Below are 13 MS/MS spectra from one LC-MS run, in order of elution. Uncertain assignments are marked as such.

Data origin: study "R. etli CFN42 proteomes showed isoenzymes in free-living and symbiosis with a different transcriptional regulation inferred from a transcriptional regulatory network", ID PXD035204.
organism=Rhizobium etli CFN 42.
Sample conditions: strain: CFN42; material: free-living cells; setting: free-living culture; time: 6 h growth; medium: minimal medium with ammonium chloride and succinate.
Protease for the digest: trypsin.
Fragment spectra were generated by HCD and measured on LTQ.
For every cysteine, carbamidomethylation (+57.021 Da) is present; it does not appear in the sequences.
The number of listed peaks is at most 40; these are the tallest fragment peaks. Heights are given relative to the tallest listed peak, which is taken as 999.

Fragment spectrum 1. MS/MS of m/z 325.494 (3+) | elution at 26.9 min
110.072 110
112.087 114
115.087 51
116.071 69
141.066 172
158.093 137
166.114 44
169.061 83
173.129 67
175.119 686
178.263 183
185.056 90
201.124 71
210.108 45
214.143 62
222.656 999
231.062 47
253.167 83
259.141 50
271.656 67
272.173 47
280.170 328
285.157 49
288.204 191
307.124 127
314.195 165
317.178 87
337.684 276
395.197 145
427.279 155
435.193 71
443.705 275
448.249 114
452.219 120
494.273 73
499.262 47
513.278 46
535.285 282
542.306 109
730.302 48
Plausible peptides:
- ANDDDLRR: 0.99
Annotation: 112.087 is imm R-NH3, 158.093 is a2, 166.114 is y2 2+, 169.061 is b2-NH3, 175.119 is y1, 214.143 is y3-NH3 2+, 222.656 is y3 2+, 231.062 is internal-DD, 271.656 is y4-NH3 2+, 280.170 is y4 2+, 314.195 is y2-NH3, 337.684 is y5 2+, 395.197 is y6 2+, 427.279 is y3-NH3, 443.705 is y7-NH3 2+, 452.219 is y7 2+, 542.306 is y4-NH3

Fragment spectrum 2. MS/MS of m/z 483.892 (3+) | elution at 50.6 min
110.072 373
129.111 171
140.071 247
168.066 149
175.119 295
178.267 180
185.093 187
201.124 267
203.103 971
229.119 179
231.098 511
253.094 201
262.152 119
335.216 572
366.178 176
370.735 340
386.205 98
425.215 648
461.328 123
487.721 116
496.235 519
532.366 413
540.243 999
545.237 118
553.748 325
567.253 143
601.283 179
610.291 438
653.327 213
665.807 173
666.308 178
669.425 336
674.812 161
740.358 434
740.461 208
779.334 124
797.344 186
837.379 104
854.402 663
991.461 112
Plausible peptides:
- TEIDHNSIDYSR: 0.99
Annotation: 110.072 is imm H, 175.119 is y1, 201.124 is internal-SI, 203.103 is a2, 229.119 is internal-ID, 231.098 is b2, 253.094 is internal-DH, 262.152 is y2, 366.178 is internal-IDH, 425.215 is y3, 487.721 is y8-NH3 2+, 496.235 is y8 2+, 540.243 is y4, 545.237 is y9-NH3 2+, 553.748 is y9 2+, 601.283 is y10-H2O 2+, 610.291 is y10 2+, 653.327 is y5, 665.807 is y11-H2O 2+, 666.308 is y11-H2O 2+ isotope, 674.812 is y11 2+, 740.358 is y6, 779.334 is b7-H2O, 797.344 is b7, 837.379 is y7-NH3, 854.402 is y7, 991.461 is y8

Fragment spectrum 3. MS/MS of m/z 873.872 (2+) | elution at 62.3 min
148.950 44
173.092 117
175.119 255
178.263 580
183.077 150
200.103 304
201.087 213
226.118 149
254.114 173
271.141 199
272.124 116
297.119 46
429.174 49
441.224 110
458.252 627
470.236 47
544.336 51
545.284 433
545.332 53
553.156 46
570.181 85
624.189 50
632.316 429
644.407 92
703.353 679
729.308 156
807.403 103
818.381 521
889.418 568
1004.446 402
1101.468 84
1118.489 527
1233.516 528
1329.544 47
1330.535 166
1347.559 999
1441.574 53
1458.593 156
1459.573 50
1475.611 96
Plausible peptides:
- EAAQNDNDADASSPWR: 0.99
Annotation: 173.092 is a2, 175.119 is y1, 183.077 is b2-H2O, 200.103 is internal-AQ, 201.087 is b2, 254.114 is b3-H2O, 271.141 is internal-AAQ, 272.124 is b3, 429.174 is internal-AQND, 441.224 is y3-NH3, 458.252 is y3, 545.284 is y4, 632.316 is y5, 703.353 is y6, 729.308 is y13-H2O 2+, 818.381 is y7, 889.418 is y8, 1004.446 is y9, 1101.468 is y10-NH3, 1118.489 is y10, 1233.516 is y11, 1329.544 is y12-H2O, 1330.535 is y12-NH3, 1347.559 is y12, 1458.593 is y13-NH3, 1475.611 is y13

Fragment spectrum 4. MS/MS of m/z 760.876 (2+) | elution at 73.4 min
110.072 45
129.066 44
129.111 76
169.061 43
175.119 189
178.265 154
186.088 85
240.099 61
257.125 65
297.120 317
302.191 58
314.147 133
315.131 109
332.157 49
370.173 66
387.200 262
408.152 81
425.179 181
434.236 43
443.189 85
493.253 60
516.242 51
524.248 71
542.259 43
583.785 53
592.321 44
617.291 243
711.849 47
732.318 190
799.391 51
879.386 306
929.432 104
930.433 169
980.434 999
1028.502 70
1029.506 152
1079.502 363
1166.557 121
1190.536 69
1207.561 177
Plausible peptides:
- VGAQHVMNAGYFAR: 0.60
Annotation: 110.072 is imm H, 175.119 is y1, 493.253 is b5, 592.321 is b6, 929.432 is y8, 1028.502 is y9
Likely interfering peptide: EGQQVTFDTEPDR/2 at m/z 761.35, with 315.131 is b3, 387.200 is y3, 443.189 is b4, 516.242 is y4, 542.259 is b5, 617.291 is y5, 732.318 is y6, 879.386 is y7, 980.434 is y8, 1079.502 is y9, 1207.561 is y10

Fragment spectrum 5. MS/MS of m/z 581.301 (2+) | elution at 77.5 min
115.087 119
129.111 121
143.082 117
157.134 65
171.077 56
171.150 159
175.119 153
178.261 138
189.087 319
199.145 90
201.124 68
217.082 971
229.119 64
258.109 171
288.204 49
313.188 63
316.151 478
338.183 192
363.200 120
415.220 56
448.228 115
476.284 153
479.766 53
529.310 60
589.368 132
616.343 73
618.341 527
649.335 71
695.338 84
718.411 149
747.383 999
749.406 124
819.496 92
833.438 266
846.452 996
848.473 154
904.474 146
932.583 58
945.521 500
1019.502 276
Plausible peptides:
- SEVVEGCIIR: 0.99
Annotation: 171.150 is internal-VV-CO, 175.119 is y1, 189.087 is a2, 199.145 is internal-VV, 201.124 is internal-EV-CO, 217.082 is b2, 229.119 is internal-EV, 288.204 is y2, 316.151 is b3, 415.220 is b4, 618.341 is y5, 747.383 is y6, 846.452 is y7, 945.521 is y8

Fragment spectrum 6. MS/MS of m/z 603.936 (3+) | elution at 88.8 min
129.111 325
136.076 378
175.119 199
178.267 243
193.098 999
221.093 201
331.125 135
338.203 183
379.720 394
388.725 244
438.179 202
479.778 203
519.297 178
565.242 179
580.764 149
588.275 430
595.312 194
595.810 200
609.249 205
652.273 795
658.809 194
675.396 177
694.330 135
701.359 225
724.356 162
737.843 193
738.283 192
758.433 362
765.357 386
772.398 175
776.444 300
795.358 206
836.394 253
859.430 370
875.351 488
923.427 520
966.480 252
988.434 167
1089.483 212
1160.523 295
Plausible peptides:
- GYDSAGVATIHEGMMDR: 0.99
Annotation: 136.076 is imm Y, 175.119 is y1, 193.098 is a2, 221.093 is b2, 331.125 is internal-DSAG, 438.179 is y7 2+, 580.764 is y10 2+, 609.249 is y5, 658.809 is y12 2+, 694.330 is y13 2+, 737.843 is y14 2+, 795.358 is y15 2+, 875.351 is y7, 988.434 is y8, 1089.483 is y9, 1160.523 is y10

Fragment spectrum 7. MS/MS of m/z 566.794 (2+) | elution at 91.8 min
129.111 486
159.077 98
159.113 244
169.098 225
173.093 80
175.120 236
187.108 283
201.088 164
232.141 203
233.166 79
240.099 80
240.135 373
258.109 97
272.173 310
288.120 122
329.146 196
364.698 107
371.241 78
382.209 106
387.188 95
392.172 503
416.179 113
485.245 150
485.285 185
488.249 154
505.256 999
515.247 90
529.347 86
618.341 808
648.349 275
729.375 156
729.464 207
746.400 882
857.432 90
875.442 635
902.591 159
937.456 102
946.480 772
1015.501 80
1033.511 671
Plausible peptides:
- VSAEQILCGR: 0.99
Annotation: 159.077 is internal-SA, 159.113 is a2, 169.098 is b2-H2O, 173.093 is internal-AE-CO, 175.120 is y1, 187.108 is b2, 201.088 is internal-AE, 232.141 is y2, 240.099 is internal-EQ-H2O, 240.135 is b3-H2O, 258.109 is internal-EQ, 288.120 is internal-SAE, 329.146 is internal-AEQ, 387.188 is b4, 392.172 is y3, 416.179 is internal-SAEQ, 505.256 is y4, 515.247 is b5, 618.341 is y5, 729.375 is y6-NH3, 746.400 is y6, 857.432 is y7-H2O, 875.442 is y7, 946.480 is y8, 1015.501 is y9-H2O, 1033.511 is y9

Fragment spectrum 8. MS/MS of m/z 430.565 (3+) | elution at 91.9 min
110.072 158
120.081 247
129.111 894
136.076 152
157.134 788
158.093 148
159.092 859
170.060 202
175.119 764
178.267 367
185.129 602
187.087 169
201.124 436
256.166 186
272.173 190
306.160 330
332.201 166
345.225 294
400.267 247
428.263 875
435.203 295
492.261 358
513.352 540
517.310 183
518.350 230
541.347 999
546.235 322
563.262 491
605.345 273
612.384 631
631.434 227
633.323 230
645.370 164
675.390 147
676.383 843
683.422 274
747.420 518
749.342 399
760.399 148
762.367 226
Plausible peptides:
- RISAIWQEMR: 0.99
Annotation: 158.093 is y1-NH3, 159.092 is imm W, 175.119 is y1, 306.160 is y2, 400.267 is a4, 428.263 is b4, 435.203 is y3, 513.352 is a5, 541.347 is b5, 546.235 is y4-NH3, 563.262 is y4, 749.342 is y5
Likely interfering peptide: LAALM[+15.9949]GIR/2 at m/z 430.76, with 185.129 is b2, 256.166 is b3, 345.225 is y3, 492.261 is y4, 605.345 is y5, 676.383 is y6, 747.420 is y7

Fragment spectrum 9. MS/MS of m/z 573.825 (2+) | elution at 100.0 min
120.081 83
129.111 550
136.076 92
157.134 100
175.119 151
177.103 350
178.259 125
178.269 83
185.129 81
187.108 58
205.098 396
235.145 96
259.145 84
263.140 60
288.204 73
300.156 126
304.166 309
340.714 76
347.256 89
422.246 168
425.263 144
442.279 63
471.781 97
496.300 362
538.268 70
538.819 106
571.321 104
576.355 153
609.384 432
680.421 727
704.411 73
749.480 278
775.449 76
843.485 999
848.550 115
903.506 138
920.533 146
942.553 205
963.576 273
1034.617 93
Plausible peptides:
- GFVYAIAHIR: 0.99
Annotation: 120.081 is imm F, 136.076 is imm Y, 157.134 is internal-AI-CO, 175.119 is y1, 177.103 is a2, 185.129 is internal-AI, 205.098 is b2, 235.145 is internal-VY-CO, 263.140 is internal-VY, 288.204 is y2, 304.166 is b3, 340.714 is y6 2+, 422.246 is y7 2+, 425.263 is y3, 471.781 is y8 2+, 496.300 is y4, 538.268 is b5, 609.384 is y5, 680.421 is y6, 843.485 is y7, 942.553 is y8

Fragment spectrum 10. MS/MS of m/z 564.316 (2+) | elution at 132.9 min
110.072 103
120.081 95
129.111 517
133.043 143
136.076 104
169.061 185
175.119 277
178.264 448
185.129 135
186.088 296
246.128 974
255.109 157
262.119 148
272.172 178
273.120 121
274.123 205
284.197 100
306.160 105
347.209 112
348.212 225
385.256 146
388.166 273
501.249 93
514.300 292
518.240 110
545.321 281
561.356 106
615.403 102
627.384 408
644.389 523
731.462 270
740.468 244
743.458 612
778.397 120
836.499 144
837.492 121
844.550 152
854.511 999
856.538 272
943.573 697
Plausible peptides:
- CINLLEIPR: 0.99
Annotation: 133.043 is a1, 175.119 is y1, 246.128 is a2, 272.172 is y2, 274.123 is b2, 385.256 is y3, 388.166 is b3, 501.249 is b4, 514.300 is y4, 627.384 is y5, 740.468 is y6, 836.499 is y7-H2O, 837.492 is y7-NH3, 854.511 is y7
Likely interfering peptide: GQSLVVWAIR/2 at m/z 564.83, with 186.088 is b2, 273.120 is b3, 545.321 is y4, 644.389 is y5, 743.458 is y6, 856.538 is y7, 943.573 is y8

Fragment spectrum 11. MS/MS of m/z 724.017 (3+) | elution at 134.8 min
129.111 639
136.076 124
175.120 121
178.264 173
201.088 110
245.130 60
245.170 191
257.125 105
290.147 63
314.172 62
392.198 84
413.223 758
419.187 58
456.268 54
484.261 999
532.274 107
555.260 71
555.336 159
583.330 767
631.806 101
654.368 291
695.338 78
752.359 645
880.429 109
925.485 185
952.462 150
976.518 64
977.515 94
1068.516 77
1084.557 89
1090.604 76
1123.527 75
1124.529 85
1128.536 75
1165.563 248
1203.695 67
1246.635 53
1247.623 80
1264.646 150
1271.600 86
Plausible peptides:
- EAIMGAIDVFGNPNSVHGEGR: 0.90
Annotation: 175.120 is y1, 201.088 is b2, 314.172 is b3, 555.260 is y5, 952.462 is y9, 1123.527 is y11, 1124.529 is y11 isotope

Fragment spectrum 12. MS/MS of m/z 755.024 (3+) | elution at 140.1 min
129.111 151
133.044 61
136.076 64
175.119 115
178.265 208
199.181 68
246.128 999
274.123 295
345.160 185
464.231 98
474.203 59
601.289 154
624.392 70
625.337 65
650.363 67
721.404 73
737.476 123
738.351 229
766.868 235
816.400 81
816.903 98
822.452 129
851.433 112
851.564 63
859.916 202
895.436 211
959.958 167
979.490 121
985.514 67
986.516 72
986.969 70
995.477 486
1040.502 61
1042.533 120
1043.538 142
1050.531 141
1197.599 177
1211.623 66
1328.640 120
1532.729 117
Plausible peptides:
- CIAEASVGFMFAQLHHSAMR: 0.99
Annotation: 133.044 is a1, 175.119 is y1, 246.128 is a2, 274.123 is b2, 345.160 is b3, 464.231 is y4, 474.203 is b4, 601.289 is y5, 738.351 is y6, 766.868 is y13 2+, 816.400 is y14 2+, 816.903 is y14 2+ isotope, 851.433 is y7, 859.916 is y15 2+, 895.436 is y16 2+, 959.958 is y17 2+, 979.490 is y8, 986.969 is y18-NH3 2+, 995.477 is y18 2+, 1050.531 is y9, 1197.599 is y10, 1328.640 is y11, 1532.729 is y13

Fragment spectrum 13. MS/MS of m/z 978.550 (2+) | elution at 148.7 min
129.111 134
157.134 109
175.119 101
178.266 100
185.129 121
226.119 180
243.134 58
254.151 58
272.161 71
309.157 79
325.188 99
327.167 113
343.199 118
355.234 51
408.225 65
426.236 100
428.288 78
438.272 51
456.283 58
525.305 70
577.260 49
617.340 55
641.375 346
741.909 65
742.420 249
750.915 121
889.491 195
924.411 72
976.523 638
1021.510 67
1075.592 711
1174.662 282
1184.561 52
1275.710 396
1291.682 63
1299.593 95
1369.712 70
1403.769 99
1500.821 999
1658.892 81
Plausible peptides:
- AILGTPQTVVSFTPQQIR: 0.99
Annotation: 157.134 is a2, 175.119 is y1, 185.129 is b2, 226.119 is internal-PQ, 254.151 is internal-LGT-H2O, 272.161 is internal-LGT, 309.157 is internal-TPQ-H2O, 327.167 is internal-TPQ, 355.234 is b4, 426.236 is internal-PQTV, 428.288 is a5, 438.272 is b5-H2O, 456.283 is b5, 525.305 is internal-PQTVV, 641.375 is y5, 741.909 is y13-H2O 2+, 742.420 is y6, 750.915 is y13 2+, 889.491 is y7, 976.523 is y8, 1075.592 is y9, 1174.662 is y10, 1275.710 is y11, 1403.769 is y12, 1500.821 is y13, 1658.892 is y15